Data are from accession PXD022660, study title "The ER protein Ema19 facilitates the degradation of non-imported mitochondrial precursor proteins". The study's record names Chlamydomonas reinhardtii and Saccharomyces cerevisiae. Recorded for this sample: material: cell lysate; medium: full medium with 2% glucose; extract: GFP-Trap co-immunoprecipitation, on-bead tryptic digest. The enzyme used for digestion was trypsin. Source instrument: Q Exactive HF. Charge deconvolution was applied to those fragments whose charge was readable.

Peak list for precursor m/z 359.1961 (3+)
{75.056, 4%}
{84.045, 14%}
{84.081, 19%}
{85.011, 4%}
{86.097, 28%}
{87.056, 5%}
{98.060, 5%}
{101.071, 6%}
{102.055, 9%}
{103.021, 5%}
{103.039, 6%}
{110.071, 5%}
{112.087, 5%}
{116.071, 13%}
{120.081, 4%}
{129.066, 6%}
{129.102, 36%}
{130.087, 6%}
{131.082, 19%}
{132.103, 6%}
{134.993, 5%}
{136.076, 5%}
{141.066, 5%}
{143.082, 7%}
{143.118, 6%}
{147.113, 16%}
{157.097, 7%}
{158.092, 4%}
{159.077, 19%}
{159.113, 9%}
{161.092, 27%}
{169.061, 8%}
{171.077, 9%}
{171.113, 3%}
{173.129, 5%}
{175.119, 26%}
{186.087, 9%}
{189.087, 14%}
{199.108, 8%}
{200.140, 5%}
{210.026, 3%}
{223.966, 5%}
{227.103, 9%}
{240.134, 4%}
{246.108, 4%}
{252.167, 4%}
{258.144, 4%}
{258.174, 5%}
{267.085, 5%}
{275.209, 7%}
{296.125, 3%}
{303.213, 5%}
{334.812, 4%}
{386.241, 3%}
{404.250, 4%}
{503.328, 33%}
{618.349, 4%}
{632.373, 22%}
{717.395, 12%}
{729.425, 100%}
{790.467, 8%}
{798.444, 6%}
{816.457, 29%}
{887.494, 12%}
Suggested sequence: TSASPESLKR 99%
Calculated mass: 1074.5669 Da | Intensity explained: 62% | Backbone bonds with an ion: 7 of 9 | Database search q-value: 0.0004 | Protein match: ATP-dependent RNA helicase DBP10 (DBP10, Q12389) | Location: 639-648 | Species: Saccharomyces cerevisiae | Stretches of unproven order: T1-S2, S7-L8
Interpreted peaks: [(729.425, "y6+"), (503.328, "y4+"), (816.457, "y7+"), (86.097, "immonium L/I"), (161.092, "a2+"), (175.119, "y1+"), (632.373, "y5+"), (159.077, "int(SA)"), (84.081, "immonium K-NH3"), (131.082, "int(SA-CO)"), (84.045, "immonium E-H2O"), (189.087, "b2+"), (887.494, "y8+"), (102.055, "immonium E"), (227.103, "int(PE)"), (171.077, "b2-H2O+"), (199.108, "int(PE-CO)"), (798.444, "y7-H2O+"), (112.087, "immonium R-NH3"), (303.213, "y2+"), (200.140, "y3-NH3++"), (141.066, "int(SA-H2O)"), (246.108, "int(SAS)"), (158.092, "y1-NH3+"), (252.167, "y4++")]